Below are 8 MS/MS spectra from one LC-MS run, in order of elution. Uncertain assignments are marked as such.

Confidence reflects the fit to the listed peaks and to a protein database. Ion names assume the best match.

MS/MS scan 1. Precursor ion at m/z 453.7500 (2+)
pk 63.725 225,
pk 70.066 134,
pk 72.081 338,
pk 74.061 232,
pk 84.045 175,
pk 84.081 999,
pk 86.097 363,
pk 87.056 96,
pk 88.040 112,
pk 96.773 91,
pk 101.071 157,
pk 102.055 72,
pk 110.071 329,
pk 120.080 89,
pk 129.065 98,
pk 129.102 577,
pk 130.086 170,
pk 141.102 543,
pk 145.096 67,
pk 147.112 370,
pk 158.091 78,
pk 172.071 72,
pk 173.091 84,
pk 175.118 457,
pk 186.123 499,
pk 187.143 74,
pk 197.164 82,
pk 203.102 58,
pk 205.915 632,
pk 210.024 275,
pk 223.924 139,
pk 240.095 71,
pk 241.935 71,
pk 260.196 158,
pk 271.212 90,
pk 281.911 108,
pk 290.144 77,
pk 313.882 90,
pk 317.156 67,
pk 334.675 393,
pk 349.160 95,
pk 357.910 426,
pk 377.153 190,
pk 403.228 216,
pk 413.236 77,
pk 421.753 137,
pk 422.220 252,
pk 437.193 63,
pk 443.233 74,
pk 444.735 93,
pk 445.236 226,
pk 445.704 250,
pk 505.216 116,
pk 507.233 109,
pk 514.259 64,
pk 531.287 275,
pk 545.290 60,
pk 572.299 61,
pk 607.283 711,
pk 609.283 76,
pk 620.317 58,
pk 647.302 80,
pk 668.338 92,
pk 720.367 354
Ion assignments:
ion	m/z
y(1)	147.112
y(2)	260.196
b(5)	647.302
y(1)-H2O	129.102
y(1)-NH3	130.086
p-CH4SO^2	421.753
p-NH3^2	445.236
imm E-H2O	84.045
imm K-NH3	84.081
imm L/I	86.097
imm E	102.055
Peptide: KIM[+15.9949]EEIK
Certainty: 50%

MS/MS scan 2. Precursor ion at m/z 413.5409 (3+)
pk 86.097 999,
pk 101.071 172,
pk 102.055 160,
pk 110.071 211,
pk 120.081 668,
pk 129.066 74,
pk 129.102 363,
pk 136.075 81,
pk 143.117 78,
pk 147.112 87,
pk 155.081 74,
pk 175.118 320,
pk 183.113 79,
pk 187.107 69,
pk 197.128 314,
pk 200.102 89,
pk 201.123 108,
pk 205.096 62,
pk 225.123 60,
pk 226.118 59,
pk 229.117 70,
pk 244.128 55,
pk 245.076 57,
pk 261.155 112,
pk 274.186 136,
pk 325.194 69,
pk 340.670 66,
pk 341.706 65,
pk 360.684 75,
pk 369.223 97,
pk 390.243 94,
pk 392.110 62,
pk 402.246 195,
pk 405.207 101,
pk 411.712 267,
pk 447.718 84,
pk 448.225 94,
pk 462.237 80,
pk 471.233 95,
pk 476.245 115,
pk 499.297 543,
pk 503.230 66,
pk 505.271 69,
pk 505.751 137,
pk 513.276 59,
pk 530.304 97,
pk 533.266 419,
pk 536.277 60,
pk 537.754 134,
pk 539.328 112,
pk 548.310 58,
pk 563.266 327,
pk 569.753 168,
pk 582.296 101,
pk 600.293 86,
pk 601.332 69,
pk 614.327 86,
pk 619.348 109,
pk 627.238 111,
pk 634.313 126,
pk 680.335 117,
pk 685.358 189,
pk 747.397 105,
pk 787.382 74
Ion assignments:
ion	m/z
y(1)	175.118
y(2)	274.186
y(3)	402.246
y(4)	499.297
y(5)	614.327
y(6)	685.358
y(7)^2	411.712
y(8)^2	462.237
y(9)^2	505.751
y(10)^2	563.266
b(2)	229.117
a(2)	201.123
imm L/I	86.097
imm Q	101.071
imm H	110.071
Peptide: LDSTHADPQVR
Certainty: 99%
Looks chimeric with: VDEM[+15.9949]LEDSRK (3+), giving y(1) 147.112, y(3) 390.243, y(4) 505.271, y(5) 634.313, y(6) 747.397

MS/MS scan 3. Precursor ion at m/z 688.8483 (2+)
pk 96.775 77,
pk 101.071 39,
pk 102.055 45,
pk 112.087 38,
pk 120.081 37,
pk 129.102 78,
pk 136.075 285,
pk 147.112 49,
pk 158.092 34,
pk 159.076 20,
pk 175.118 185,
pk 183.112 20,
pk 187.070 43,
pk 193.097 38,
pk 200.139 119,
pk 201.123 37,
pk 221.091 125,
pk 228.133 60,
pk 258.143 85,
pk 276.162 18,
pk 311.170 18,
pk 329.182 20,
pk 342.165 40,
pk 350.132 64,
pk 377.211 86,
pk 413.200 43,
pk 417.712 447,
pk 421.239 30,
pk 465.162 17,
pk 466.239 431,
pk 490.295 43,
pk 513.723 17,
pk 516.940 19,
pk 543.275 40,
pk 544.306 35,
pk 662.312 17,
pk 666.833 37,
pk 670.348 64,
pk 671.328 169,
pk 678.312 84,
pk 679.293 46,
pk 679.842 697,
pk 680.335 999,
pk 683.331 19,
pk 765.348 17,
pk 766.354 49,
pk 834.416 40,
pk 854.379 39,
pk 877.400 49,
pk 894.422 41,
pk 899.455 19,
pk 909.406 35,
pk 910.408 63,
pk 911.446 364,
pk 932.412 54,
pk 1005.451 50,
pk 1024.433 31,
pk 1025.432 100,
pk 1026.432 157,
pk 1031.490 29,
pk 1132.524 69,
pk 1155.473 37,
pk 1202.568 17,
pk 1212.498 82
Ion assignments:
ion	m/z
y(1)	175.118
y(4)	466.239
y(6)	678.312
y(7)	834.416
y(7)^2	417.712
b(2)	228.133
b(3)	329.182
b(5)	543.275
b(8)	911.446
b(11)	1202.568
y(1)-NH3	158.092
y(8)-NH3	932.412
y(9)-NH3	1031.490
y(10)-NH3	1132.524
b(3)-H2O	311.170
b(8)-NH3	894.422
a(1)	101.071
a(2)	200.139
p-H2O^2	679.842
p-NH3^2	680.335
internal-VT-H2O	183.112
internal-VT	201.123
internal-DYA	350.132
imm R-NH3	112.087
imm Y	136.075
Peptide: QVTVDRPDYAGR
Certainty: 99%

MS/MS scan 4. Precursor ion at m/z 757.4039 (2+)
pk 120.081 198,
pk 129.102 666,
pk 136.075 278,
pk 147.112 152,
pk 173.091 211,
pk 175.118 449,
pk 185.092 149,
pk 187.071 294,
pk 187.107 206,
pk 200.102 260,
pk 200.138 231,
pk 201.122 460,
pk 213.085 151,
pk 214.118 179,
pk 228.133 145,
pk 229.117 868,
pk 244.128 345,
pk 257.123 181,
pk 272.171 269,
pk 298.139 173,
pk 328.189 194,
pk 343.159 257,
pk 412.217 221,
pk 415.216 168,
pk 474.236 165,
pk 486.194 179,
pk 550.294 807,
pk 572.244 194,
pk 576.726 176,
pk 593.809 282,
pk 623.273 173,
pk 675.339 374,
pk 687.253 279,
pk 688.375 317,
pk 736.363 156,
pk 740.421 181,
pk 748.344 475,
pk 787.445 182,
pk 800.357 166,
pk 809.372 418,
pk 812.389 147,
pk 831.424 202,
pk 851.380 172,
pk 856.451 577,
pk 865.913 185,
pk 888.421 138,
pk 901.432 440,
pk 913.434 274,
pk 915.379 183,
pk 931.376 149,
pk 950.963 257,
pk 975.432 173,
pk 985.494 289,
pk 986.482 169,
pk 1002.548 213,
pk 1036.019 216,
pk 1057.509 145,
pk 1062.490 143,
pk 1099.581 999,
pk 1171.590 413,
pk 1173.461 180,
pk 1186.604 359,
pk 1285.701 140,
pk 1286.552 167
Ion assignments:
ion	m/z
y(1)	175.118
y(4)	474.236
y(6)	688.375
y(7)	787.445
y(10)	1002.548
y(11)	1099.581
y(11)^2	550.294
y(12)	1186.604
y(12)^2	593.809
y(13)	1285.701
b(2)	229.117
b(3)	328.189
b(4)	415.216
y(10)-NH3	985.494
a(2)	201.122
internal-GAV	228.133
internal-PSGAV	412.217
Peptide: VEVSPSGAVTLNGQR
Certainty: 99%

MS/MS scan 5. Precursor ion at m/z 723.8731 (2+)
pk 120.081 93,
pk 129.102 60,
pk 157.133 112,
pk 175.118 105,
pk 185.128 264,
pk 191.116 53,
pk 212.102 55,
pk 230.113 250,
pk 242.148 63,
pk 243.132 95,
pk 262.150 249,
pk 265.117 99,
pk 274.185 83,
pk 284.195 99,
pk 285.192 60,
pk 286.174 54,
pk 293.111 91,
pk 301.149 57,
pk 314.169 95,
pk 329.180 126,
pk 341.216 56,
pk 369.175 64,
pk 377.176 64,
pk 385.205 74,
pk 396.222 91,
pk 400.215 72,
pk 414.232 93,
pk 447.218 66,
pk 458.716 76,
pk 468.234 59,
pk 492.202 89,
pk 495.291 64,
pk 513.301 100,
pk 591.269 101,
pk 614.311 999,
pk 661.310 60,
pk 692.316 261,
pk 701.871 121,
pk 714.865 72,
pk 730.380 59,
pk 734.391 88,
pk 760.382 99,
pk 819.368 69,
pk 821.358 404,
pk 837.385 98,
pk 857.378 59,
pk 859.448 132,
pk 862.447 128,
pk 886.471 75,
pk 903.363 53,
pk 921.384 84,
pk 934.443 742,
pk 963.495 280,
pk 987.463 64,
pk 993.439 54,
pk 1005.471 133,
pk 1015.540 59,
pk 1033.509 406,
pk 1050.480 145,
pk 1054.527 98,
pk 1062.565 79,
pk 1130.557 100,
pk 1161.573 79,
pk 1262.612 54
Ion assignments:
ion	m/z
y(1)	175.118
y(2)	262.150
y(3)	377.176
y(4)	492.202
y(5)	591.269
y(6)	692.316
y(7)	821.358
y(8)	934.443
y(9)	1033.509
y(10)	1161.573
y(11)	1262.612
b(2)	185.128
b(3)	286.174
b(4)	414.232
b(5)	513.301
y(8)-H2O^2	458.716
b(4)-H2O	396.222
b(5)-H2O	495.291
a(2)	157.133
p-H2O^2	714.865
internal-TQ-H2O	212.102
internal-TQ	230.113
internal-LE	243.132
internal-ATQ	301.149
internal-TQV	329.180
internal-QVL	341.216
internal-ATQV	400.215
Peptide: LATQVLETVDDSR
Certainty: 99%

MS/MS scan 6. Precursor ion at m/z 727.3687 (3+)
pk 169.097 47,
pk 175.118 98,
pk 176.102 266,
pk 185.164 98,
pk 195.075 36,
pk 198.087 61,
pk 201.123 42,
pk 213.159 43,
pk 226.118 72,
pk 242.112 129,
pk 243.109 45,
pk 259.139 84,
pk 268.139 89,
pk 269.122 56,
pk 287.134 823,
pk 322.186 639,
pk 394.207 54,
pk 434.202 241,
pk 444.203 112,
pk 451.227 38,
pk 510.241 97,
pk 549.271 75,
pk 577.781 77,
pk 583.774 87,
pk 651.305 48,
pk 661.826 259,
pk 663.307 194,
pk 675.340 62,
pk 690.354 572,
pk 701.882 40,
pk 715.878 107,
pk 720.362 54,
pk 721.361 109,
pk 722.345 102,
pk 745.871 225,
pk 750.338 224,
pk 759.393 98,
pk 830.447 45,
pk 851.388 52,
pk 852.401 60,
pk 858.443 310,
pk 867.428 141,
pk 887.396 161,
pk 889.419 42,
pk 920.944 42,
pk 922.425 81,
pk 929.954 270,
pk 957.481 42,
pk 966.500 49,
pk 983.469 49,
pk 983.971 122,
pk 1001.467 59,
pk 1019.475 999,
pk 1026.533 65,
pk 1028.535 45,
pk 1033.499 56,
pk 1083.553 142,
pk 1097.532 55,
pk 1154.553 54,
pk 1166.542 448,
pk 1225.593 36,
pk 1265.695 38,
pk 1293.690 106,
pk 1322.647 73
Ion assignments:
ion	m/z
y(1)	175.118
y(2)	322.186
y(5)	663.307
y(6)	750.338
y(7)	887.396
y(7)^2	444.203
y(9)	1097.532
y(9)^2	549.271
y(10)	1154.553
y(10)^2	577.781
y(11)	1225.593
y(12)	1322.647
y(12)^2	661.826
y(14)^2	745.871
b(2)	268.139
b(6)	690.354
b(7)^2	394.207
b(8)	858.443
b(10)	1026.533
b(11)	1083.553
b(13)	1293.690
b(14)^2	715.878
b(15)^2	759.393
b(18)^2	929.954
b(18)-H2O^2	920.944
a(8)	830.447
a(13)	1265.695
p-H2O^3	721.361
internal-PA	169.097
internal-PAG	226.118
Peptide: [-17.0265]-QRPLPDPAPAGPIHSPEDFR
Certainty: 99%

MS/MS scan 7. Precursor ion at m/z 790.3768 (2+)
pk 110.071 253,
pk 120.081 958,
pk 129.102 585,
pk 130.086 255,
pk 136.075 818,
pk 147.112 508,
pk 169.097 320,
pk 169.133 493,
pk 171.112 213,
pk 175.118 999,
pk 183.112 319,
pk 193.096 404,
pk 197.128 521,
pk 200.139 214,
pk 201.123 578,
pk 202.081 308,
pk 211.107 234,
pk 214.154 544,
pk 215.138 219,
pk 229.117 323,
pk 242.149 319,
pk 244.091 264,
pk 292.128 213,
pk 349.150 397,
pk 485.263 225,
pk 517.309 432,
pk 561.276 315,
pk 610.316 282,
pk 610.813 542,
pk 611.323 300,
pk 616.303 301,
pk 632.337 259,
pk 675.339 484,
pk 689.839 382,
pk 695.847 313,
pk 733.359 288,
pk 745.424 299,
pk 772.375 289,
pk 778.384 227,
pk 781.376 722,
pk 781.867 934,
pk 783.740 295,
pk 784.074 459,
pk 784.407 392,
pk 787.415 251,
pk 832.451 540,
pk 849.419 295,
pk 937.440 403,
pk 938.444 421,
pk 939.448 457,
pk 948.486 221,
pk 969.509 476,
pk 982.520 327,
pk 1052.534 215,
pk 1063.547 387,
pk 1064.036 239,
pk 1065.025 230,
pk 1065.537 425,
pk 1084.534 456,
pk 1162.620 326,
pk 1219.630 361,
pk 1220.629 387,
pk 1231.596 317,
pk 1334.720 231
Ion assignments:
ion	m/z
y(1)	175.118
y(5)	517.309
y(6)	632.337
y(7)	745.424
y(8)	832.451
y(9)	969.509
y(9)^2	485.263
y(10)	1084.534
y(11)	1231.596
y(11)^2	616.303
y(12)^2	689.839
y(13)^2	733.359
b(2)	202.081
b(3)	349.150
p-H2O^2	781.376
p-NH3^2	781.867
imm H	110.071
imm F	120.081
Peptide: NSFFDHSLDAASIR
Certainty: 99%

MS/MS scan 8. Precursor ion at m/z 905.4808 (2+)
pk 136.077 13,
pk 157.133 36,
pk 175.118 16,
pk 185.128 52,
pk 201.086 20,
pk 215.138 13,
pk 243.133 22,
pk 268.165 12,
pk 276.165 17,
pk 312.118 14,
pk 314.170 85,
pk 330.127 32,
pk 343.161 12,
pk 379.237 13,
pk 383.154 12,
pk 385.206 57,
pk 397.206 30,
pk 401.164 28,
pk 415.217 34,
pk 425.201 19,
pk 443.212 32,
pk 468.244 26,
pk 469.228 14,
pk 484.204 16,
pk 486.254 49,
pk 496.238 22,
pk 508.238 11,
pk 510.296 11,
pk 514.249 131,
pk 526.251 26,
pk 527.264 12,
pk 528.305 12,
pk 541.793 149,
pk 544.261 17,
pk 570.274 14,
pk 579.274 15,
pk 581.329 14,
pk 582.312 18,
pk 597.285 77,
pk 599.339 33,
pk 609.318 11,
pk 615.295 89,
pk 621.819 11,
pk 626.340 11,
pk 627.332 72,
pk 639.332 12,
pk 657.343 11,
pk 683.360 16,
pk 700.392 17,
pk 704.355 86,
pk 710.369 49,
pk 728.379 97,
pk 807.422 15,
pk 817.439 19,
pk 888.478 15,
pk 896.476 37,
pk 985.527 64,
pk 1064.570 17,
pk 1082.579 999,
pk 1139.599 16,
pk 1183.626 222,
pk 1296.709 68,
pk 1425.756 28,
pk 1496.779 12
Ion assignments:
ion	m/z
y(1)	175.118
y(2)	276.165
y(6)	704.355
y(7)	817.439
y(8)	888.478
y(9)	985.527
y(10)	1082.579
y(10)^2	541.793
y(11)	1183.626
y(12)	1296.709
y(13)	1425.756
y(14)	1496.779
b(2)	185.128
b(3)	314.170
b(4)	385.206
b(5)	514.249
b(6)	627.332
b(7)	728.379
y(10)-H2O	1064.570
b(5)-H2O	496.238
b(6)-H2O	609.318
b(7)-H2O	710.369
b(8)-H2O	807.422
a(2)	157.133
a(5)	486.254
a(6)	599.339
p-H2O^2	896.476
internal-EA	201.086
internal-LT	215.138
internal-IE	243.133
internal-EAE-H2O	312.118
internal-EAE	330.127
internal-AELT	415.217
internal-IEAE	443.212
internal-PALPTT	581.329
Peptide: AIEAELTPPALPTTETR
Certainty: 99%

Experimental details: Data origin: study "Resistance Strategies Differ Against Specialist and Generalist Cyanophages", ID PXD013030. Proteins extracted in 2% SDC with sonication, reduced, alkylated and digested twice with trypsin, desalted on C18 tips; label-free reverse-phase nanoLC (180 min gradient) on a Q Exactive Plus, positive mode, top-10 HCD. The sample: organism: Synechococcus; treatment: cyanophage infection. Cleaved with trypsin. The data were collected using HCD fragmentation.